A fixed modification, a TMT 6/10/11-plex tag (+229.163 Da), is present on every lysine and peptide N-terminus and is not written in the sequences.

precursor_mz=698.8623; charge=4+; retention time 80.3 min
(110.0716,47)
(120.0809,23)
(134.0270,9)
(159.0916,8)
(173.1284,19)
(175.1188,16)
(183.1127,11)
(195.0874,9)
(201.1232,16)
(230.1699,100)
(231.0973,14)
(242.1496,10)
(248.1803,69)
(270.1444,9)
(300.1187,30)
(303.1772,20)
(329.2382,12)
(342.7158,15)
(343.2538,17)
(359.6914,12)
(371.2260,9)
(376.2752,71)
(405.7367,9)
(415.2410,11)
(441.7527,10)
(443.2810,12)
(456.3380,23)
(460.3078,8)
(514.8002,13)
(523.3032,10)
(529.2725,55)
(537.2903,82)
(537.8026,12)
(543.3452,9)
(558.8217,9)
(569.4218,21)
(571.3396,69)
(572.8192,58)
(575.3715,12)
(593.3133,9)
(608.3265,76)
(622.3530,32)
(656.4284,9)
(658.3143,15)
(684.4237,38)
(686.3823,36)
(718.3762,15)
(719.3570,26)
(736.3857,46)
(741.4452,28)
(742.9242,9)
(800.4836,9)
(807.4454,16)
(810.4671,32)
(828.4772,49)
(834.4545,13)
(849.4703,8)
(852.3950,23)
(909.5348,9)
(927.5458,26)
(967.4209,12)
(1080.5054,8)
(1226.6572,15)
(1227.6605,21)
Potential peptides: {"RDVQTPFAVQLEVLDGHEPEAGR": "confident"}
Modified residues: only the fixed ones
Chemical formula: C119[13C]4H195N34[15N]O39
Calculated monoisotopic mass: 2791.4456 Da
Error: -9.1 ppm
Explained intensity: 32%
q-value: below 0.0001
Peak assignments: 230.1699 -> whole tag | 572.8192 -> b8++ | 529.2725 -> y5 | 110.0716 -> immonium H | 686.3823 -> b10++ | 622.3530 -> b9++ | 852.3950 -> y8 | 120.0809 -> immonium F | 303.1772 -> y3 | 807.4454 -> b12++ | 175.1188 -> y1 | 658.3143 -> y6 | 967.4209 -> y9 | 415.2410 -> b5++ | 242.1496 -> b2-H2O++ | 742.9242 -> b11++ | 1080.5054 -> y10

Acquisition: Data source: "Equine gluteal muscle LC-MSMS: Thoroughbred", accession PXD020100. Taxonomy: Equus caballus. The sample: strain: Thoroughbred; material: gluteus medius muscle; mixed groups: 5 RER-susceptible and 5 control horses in one TMT11 multiplex. The protease here was trypsin. Instrument: Q Exactive HF.